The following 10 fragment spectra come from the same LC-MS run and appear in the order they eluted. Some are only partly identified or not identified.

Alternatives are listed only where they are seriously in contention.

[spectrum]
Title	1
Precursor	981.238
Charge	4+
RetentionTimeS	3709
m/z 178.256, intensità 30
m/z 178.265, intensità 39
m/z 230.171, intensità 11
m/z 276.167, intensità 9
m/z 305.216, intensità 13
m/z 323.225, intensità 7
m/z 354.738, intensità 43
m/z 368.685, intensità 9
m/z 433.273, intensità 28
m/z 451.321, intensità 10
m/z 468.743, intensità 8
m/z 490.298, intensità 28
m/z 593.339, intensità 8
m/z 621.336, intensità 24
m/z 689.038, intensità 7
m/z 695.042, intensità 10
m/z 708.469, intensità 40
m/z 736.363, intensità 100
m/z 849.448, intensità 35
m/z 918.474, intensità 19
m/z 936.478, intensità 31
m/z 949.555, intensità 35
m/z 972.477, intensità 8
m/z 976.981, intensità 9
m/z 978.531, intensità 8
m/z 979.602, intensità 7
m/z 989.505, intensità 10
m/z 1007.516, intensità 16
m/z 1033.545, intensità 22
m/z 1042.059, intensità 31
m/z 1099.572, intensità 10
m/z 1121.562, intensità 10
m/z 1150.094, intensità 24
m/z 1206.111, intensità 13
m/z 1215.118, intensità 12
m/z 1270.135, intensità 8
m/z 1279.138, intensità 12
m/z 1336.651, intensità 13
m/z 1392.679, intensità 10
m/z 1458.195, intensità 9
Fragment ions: y1 +K(tmtpro) = 451.321, y3 +TR = 708.469, y3 2+ = 354.738, y5 +RD = 979.602, y14 2+ = 1042.059, y14 3+ = 695.042, y15 2+ +D = 1099.572, y16 2+ +T = 1150.094, y18 2+ +EE = 1279.138, y19 2+ +D = 1336.651, b1 +(tmtpro)-Q = 433.273, b2 +G = 490.298, b3 +M = 621.336, b4 +D = 736.363, b5 +L = 849.448, b6 +S = 936.478, b7 +A = 1007.516, b8 +N = 1121.562, y14-NH3 2+ = 1033.545, y17-NH3 2+ = 1206.111, y18-H2O 2+ = 1270.135, b6-H2O = 918.474, b7-H2O = 989.505, a3 = 593.339, cleaved tag = 305.216
Putative peptide: (tmtpro)-QGMDLSANQDEETDQETFQLEIDRDTRK(tmtpro) as its M+1 isotope
Assignment confidence: very likely, 95%
Protein's organism: Mus musculus

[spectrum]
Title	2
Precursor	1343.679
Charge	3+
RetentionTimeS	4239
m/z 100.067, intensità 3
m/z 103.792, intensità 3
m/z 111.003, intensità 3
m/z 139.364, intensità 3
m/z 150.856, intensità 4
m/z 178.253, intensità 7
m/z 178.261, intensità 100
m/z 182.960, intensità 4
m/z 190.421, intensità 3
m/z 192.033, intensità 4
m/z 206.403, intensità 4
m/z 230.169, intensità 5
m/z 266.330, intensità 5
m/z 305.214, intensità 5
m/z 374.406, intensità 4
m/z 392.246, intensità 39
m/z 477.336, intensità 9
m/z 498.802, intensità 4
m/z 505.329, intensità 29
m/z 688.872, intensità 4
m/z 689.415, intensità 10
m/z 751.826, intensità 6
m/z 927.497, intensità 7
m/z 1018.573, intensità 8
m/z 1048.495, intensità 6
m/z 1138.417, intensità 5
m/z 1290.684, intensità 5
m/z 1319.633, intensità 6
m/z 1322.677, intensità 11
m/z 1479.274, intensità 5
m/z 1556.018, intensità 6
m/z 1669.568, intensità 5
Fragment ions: b1 +(tmtpro)-S = 392.246, b2 +L = 505.329, b4 +PS = 689.415, b7 +VET = 1018.573, y12-CH4SO = 1319.633, a2 = 477.336, cleaved tag = 305.214
Putative peptide: (tmtpro)-SLPSVETLGC(cam)TSVIC(cam)SDK(tmtpro)TGTLTTNQM(ox)SVC(cam)R as its M+2 isotope
Assignment confidence: toss-up, 55%

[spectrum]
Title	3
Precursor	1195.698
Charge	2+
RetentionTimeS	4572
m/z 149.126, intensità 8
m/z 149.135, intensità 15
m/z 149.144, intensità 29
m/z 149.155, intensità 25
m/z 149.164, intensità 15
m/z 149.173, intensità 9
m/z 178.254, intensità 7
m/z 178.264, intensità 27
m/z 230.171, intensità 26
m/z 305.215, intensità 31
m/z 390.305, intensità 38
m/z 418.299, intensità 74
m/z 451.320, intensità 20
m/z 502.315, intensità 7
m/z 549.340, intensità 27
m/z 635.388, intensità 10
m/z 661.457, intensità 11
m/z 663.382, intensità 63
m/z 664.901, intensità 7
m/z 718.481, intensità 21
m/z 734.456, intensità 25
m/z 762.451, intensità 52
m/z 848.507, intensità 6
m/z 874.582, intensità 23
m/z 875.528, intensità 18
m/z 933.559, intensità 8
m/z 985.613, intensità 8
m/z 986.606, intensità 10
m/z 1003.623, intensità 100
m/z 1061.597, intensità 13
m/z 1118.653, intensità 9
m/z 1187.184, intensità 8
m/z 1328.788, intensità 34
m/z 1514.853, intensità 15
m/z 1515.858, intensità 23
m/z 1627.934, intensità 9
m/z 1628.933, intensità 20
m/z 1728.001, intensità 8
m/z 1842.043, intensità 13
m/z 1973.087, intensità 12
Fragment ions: y1 +K(tmtpro) = 451.320, y3 +PI = 661.457, y4 +G = 718.481, y5 +R = 874.582, y6 +E = 1003.623, y7 +D = 1118.653, y9 +PI = 1328.788, y9 2+ = 664.901, y11 +GE = 1514.853, y12 +I = 1627.934, b1 +(tmtpro)-I = 418.299, b2 +M = 549.340, b3 +N = 663.382, b4 +V = 762.451, b5 +I = 875.528, b7 +GE = 1061.597, y6-H2O = 985.613, a1 = 390.305, a3 = 635.388, a4 = 734.456, cleaved tag = 305.215, y11 iso1 = 1515.858, y12 iso1 = 1628.933
Putative peptide: (tmtpro)-IMNVIGEPIDERGPIK(tmtpro) as its M+1 isotope
Assignment confidence: near certain, 99%
Protein's organism: Mus musculus

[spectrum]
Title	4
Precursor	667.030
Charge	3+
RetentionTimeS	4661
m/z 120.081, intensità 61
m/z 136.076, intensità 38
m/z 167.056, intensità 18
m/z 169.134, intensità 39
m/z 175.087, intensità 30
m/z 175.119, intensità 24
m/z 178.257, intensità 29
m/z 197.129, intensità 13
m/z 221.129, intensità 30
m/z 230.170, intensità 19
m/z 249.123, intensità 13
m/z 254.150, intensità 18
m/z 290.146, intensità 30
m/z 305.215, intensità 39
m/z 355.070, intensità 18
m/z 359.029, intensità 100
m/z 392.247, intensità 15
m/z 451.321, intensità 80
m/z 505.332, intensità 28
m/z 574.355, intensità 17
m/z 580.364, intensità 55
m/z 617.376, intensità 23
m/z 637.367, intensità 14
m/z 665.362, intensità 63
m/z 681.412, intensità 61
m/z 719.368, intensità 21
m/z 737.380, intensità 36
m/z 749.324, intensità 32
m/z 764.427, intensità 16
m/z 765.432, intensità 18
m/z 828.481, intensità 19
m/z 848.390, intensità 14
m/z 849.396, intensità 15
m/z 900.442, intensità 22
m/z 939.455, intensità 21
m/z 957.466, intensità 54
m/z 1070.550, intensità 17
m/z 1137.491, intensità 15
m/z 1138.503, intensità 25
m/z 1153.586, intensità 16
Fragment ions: y1 +K(tmtpro) = 451.321, y2 +E = 580.364, y3 +T = 681.412, y4 +F = 828.481, b3 +(tmtpro)-W(ox)TE = 737.380, b4 +Y = 900.442, b5 +G = 957.466, b6 +L = 1070.550, b3-H2O = 719.368, b5-H2O = 939.455, b7-H2O = 1153.586, internal TF-CO = 221.129, internal TF = 249.123, imm. F = 120.081, imm. Y = 136.076, cleaved tag = 305.215
Putative peptide: (tmtpro)-W(ox)TEYGLTFTEK(tmtpro)
Assignment confidence: likely, 70%

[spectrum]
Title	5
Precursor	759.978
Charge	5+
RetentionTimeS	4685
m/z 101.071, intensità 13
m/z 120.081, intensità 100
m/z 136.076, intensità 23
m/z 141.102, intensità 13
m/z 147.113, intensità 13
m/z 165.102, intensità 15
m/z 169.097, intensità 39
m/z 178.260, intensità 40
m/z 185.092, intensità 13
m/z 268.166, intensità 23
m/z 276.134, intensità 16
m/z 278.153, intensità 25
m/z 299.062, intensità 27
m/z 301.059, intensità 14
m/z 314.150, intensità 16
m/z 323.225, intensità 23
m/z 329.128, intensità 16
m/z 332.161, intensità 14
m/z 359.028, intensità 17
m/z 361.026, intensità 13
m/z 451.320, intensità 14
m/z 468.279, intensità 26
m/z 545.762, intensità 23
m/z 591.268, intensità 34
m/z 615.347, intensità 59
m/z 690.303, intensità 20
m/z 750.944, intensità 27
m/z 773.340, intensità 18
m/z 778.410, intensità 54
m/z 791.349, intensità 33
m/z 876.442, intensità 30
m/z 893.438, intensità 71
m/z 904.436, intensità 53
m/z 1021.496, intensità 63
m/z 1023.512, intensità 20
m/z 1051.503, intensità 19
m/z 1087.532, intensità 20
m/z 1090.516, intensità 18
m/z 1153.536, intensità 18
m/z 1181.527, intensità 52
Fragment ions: y1 +K(tmtpro) = 451.320, b5 = 690.303, b6 +T = 791.349, b7 +L = 904.436, b8 +F = 1051.503, b6-H2O = 773.340, a7 = 876.442, a8 = 1023.512, internal PSF-H2O = 314.150, internal PSF = 332.161, imm. Q = 101.071, imm. F = 120.081, imm. Y = 136.076
Putative peptide: FRC(cam)PETLFQPSFIGMESAGIHETTYNSIMK(tmtpro)
Assignment confidence: toss-up, 60%

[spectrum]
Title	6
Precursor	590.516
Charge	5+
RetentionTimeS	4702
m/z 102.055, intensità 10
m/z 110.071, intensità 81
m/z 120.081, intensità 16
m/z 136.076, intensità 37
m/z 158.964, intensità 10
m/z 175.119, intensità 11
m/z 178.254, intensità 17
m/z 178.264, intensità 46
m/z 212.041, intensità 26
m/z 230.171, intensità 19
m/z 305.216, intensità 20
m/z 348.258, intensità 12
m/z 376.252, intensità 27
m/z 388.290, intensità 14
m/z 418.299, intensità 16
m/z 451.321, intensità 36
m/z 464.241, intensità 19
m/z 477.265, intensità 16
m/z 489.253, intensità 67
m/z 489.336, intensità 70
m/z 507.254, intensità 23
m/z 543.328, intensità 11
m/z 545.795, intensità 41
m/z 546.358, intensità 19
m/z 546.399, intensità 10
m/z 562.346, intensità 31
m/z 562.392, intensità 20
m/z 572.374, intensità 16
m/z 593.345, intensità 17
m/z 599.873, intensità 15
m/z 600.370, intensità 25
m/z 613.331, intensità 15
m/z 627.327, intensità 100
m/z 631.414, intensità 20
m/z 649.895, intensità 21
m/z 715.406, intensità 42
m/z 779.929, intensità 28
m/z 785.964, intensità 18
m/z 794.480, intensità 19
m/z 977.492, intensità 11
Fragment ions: y1 +K(tmtpro) = 451.321, y8 2+ = 593.345, y10 2+ +MI = 715.406, y11 2+ +E = 779.929, b6 = 977.492, b6 2+ = 489.253, b7 2+ +L = 545.795, b8 2+ +Y = 627.327, b9 3+ +H = 464.241, b10 3+ +E = 507.254, imm. E = 102.055, imm. H = 110.071, imm. Y = 136.076, cleaved tag = 305.216
Putative peptide: (tmtpro)-TREGNDLYHEMIESGVINLK(tmtpro) and a sodium ion in place of a proton (+21.982 Da), position not fixed by the fragments
Assignment confidence: toss-up, 40%

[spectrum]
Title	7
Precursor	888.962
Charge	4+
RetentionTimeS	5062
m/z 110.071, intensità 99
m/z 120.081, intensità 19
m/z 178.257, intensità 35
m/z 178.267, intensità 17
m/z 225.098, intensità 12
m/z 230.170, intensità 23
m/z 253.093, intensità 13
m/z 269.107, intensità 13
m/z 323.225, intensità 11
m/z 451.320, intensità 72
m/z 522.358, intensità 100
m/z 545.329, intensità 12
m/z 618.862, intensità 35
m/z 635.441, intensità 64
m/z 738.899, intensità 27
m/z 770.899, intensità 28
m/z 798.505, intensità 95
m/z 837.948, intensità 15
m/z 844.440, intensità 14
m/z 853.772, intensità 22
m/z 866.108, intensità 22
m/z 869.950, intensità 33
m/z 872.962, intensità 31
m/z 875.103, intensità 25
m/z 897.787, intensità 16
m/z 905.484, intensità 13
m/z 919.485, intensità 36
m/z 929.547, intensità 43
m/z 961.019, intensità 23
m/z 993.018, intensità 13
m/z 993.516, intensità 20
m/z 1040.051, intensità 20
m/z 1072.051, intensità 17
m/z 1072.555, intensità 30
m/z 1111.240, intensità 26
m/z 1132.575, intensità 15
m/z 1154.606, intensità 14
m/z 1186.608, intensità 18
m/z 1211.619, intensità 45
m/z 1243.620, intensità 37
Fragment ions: y1 +K(tmtpro) = 451.320, y2 +A = 522.358, y3 +L = 635.441, y4 +Y = 798.505, b5 = 929.547, b10 2+ = 770.899, b12 2+ +PT = 869.950, b13 2+ +V = 919.485, b14 2+ +F = 993.018, b16 2+ +TG = 1072.051, b19 2+ +VED = 1243.620, b20 3+ +H = 875.103, internal DH-CO = 225.098, internal DH = 253.093, internal HM = 269.107, imm. H = 110.071, imm. F = 120.081, b14 2+ iso1 = 993.516, b16 2+ iso1 = 1072.555
Putative peptide: (tmtpro)-QVQRP(ox)GFFMEPTVFTGVEDHMYLAK(tmtpro) as its M+1 isotope
Assignment confidence: toss-up, 50%
Close rivals: (tmtpro)-QVQRPGFFM(ox)EPTVFTGVEDHMYLAK(tmtpro) as its M+1 isotope (toss-up, 45%)
Protein's organism: Mus musculus

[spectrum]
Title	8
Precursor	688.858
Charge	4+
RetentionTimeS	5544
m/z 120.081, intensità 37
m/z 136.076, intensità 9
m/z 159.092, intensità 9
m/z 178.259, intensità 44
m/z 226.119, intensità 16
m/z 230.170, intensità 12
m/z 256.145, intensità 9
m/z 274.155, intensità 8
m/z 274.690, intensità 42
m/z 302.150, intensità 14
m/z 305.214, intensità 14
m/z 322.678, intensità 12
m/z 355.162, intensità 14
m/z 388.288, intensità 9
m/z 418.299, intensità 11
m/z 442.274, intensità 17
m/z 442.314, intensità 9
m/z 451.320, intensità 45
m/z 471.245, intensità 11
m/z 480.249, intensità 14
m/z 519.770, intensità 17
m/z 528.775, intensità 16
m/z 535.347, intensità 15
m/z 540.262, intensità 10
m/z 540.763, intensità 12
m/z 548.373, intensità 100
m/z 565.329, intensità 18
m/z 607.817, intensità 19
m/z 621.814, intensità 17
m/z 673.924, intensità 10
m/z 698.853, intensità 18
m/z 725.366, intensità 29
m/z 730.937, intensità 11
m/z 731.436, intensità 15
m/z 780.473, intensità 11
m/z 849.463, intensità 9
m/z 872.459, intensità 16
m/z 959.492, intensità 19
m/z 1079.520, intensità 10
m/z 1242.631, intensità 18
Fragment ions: y1 +K(tmtpro) = 451.320, y2 +P = 548.373, y2 2+ = 274.690, y5 +DGE = 849.463, b1 +(tmtpro)-H = 442.274, b2 2+ +W(ox) = 322.678, b4 +LD = 872.459, b5 +S = 959.492, b5 2+ = 480.249, b6 2+ +P = 528.775, b7 +W = 1242.631, b7 2+ = 621.814, b9 2+ +PG = 698.853, b5-H2O 2+ = 471.245, b6-H2O 2+ = 519.770, internal PGF = 302.150, imm. F = 120.081, imm. W = 159.092, cleaved tag = 305.214
Putative peptide: (tmtpro)-HW(ox)LDSPWPGFFNVDGEPK(tmtpro)
Assignment confidence: very likely, 85%
Protein's organism: Mus musculus

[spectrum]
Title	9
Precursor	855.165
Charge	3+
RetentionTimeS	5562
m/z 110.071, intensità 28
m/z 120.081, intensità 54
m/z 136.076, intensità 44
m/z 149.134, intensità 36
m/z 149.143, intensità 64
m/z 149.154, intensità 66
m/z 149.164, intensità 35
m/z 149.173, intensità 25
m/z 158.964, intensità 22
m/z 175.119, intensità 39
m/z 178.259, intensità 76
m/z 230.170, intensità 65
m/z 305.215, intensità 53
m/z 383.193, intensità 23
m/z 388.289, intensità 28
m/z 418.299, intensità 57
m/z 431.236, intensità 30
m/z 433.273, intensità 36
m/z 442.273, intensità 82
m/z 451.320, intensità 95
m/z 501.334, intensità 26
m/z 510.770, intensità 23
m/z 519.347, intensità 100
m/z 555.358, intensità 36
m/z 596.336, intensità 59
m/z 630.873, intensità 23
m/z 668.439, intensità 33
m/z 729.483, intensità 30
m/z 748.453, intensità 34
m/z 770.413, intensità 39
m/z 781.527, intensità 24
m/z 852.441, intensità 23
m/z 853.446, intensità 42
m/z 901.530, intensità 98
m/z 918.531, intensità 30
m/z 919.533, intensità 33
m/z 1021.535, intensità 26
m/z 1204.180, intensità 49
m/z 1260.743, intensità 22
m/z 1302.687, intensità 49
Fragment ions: y1 +K(tmtpro) = 451.320, b1 +(tmtpro)-H = 442.273, b2 +I = 555.358, b3 +L = 668.439, b4 +L = 781.527, imm. H = 110.071, cleaved tag = 305.215
Putative peptide: (tmtpro)-HILLAVANDEELNQLLK(tmtpro) with a sodium ion in place of a proton (+21.982 Da) (unlocalised)
Assignment confidence: long shot, 30%
Close rivals: (tmtpro)-AGYIPIDEDRLHK(tmtpro)TGLR as its M+1 isotope (long shot, 10%)

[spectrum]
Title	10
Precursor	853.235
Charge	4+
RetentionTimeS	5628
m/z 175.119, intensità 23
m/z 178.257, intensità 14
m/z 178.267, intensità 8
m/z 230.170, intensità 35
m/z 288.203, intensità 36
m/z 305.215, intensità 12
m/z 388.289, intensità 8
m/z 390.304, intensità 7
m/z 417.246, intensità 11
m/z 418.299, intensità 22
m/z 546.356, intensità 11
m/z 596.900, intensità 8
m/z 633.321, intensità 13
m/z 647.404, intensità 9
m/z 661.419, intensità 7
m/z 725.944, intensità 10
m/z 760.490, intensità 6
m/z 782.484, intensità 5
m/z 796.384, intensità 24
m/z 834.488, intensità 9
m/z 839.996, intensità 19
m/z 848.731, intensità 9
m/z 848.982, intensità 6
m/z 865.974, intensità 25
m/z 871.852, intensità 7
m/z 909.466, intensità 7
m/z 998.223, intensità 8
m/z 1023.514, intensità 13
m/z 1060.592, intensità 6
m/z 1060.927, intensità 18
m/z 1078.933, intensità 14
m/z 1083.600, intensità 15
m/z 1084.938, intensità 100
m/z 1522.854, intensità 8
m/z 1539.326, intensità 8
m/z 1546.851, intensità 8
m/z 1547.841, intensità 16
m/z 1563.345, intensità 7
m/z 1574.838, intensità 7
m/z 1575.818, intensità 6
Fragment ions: y1 +R = 175.119, y2 +L = 288.203, y3 +E = 417.246, y5 +SE = 633.321, y6 +Y = 796.384, y7 +I = 909.466, y8 +N = 1023.514, y11 2+ +FQK(tmtpro) = 865.974, b1 +(tmtpro)-L = 418.299, b2 +Q = 546.356, b3 +T = 647.404, b4 +L = 760.490, b5 2+ +K(tmtpro) = 596.900, b6 2+ +E = 661.419, b7 2+ +E = 725.944, b8 2+ +L = 782.484, b9 2+ +D = 839.996, b14 3+ = 871.852, b17 3+ +YSE = 998.223, b19 3+ +EL = 1078.933, a1 = 390.304, parent-NH3 4+ = 848.731, cleaved tag = 305.215, parent-NH3 4+ iso1 = 848.982
Putative peptide: (tmtpro)-LQTLK(tmtpro)EELDFQK(tmtpro)NIYSEELR as its M+1 isotope
Assignment confidence: near certain, 98%
Protein's organism: Mus musculus

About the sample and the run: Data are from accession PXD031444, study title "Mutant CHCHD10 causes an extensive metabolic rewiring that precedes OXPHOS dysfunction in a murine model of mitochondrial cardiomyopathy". The sample is from Mus musculus. Conditions of this sample: material: heart. Peptides were produced with trypsin as the protease. MS/MS on Orbitrap Fusion Lumos, fragmentation by HCD.